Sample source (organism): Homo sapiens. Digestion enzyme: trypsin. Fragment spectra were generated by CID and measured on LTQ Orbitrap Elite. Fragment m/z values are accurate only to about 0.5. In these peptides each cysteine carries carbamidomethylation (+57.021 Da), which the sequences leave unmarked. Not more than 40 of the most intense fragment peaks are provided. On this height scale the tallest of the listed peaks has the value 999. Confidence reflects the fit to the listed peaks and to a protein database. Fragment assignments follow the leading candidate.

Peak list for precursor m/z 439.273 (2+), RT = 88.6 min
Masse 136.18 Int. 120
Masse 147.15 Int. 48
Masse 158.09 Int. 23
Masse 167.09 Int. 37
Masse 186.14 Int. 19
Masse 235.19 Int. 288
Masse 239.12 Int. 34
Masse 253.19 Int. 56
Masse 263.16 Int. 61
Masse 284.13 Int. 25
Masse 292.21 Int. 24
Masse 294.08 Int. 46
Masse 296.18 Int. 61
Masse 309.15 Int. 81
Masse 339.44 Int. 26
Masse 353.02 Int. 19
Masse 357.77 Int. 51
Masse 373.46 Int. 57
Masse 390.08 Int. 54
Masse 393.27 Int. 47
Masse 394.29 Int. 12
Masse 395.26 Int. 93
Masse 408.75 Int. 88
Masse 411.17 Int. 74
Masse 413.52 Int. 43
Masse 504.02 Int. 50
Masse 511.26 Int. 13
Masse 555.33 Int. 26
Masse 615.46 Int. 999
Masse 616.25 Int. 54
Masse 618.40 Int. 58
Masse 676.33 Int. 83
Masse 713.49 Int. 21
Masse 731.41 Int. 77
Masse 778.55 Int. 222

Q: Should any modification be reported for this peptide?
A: No, none.

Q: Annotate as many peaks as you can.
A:
147.15: y1
373.46: y3
615.46: y5
778.55: y6
263.16: b2
618.40: b5
731.41: b6
713.49: b6-H2O
235.19: a2
136.18: imm. Y

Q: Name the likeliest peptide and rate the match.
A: VYELLLK
Estimated probability: 98%

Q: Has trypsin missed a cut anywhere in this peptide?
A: No.

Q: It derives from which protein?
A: Inter-alpha-trypsin inhibitor heavy chain H4 (ITIH4, Q14624), residues 156 to 162.